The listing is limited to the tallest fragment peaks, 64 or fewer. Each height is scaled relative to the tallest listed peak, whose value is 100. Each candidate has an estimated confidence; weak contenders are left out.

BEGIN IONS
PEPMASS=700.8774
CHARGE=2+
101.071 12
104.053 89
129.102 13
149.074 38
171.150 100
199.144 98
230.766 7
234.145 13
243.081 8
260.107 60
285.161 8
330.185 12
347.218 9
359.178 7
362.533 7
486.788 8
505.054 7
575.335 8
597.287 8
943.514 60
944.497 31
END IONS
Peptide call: VVMQPGVDVEISK (fairly confident, 90%)
PTMs: none
Error: +1.5 ppm
Share of listed intensity explained: 79%
Bond coverage: 5 of 12
Source protein: Large ribosomal subunit protein uL6 alpha-beta domain-containing protein (SMACR_04274, A0A8S9A2S4)
Residues: 128-140
Species: Sordaria macrospora
Observed mass: 1399.740 Da
Marked peaks:
  171.150 a2
  199.144 b2
  104.053 imm M
  943.514 y9
  260.107 int(MQ)
  234.145 y2
  129.102 y1-H2O
  101.071 imm Q
  330.185 b3
  597.287 int(PGVDVE)
  575.335 y5

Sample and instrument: Source species: Sordaria macrospora. Sample conditions: material: mycelium, biotin affinity-enriched proteins; medium: Biomalt maize medium. Peptides were generated by digestion with trypsin. Data acquired on Q Exactive HF. The peak lists were processed by MaxQuant, which moves fragments of known charge to their 1+ m/z.